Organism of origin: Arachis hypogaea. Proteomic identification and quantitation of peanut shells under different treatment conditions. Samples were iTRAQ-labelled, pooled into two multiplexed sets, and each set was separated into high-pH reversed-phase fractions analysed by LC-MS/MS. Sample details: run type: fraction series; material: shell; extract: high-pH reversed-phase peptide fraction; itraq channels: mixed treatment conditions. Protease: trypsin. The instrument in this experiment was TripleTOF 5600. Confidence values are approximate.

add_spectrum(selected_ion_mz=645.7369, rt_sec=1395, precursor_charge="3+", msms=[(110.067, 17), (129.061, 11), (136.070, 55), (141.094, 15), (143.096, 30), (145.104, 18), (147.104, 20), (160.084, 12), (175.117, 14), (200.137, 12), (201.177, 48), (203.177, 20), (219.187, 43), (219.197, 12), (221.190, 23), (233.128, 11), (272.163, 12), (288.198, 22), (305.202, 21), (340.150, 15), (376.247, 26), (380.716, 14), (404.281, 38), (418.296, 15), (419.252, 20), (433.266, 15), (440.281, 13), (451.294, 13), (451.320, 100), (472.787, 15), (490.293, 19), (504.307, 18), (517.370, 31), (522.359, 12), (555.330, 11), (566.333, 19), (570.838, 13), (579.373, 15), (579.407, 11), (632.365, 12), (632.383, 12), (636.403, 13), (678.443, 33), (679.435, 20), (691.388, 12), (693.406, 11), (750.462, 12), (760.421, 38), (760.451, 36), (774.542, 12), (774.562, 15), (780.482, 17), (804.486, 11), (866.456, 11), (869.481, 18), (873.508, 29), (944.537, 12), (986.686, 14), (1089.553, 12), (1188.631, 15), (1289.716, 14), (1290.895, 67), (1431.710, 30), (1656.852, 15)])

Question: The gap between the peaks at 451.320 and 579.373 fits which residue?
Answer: The separation is 128.053, consistent with glutamine (Q) at residue mass 128.059.

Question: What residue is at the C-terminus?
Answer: K (lysine).

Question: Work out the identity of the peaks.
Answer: 451.320 -> y1+ +K(itraq8); 579.373 -> y2+ +Q; 678.443 -> y3+ +V; 780.482 -> y12++; 376.247 -> b1+ +(itraq8)-A; 433.266 -> b2+ +G; 504.307 -> b3+ +A; 632.365 -> b4+ +Q; 760.421 -> b5+ +Q; 873.508 -> b6+ +L; 944.537 -> b7+ +A

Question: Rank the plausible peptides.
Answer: (itraq8)-AGAQQLALTVVQK(itraq8)
Confidence: 99%

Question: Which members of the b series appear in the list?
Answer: b1, b2, b3, b4, b5, b6 and b7.

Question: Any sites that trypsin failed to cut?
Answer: No missed sites.

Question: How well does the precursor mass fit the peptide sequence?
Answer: Error in ppm: +5.9 (calculated m/z 645.7331).

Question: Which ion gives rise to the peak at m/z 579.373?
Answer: The ion y2+ gives the peak at m/z 579.373; it corresponds to the last 2 residues (QK), charge 1+.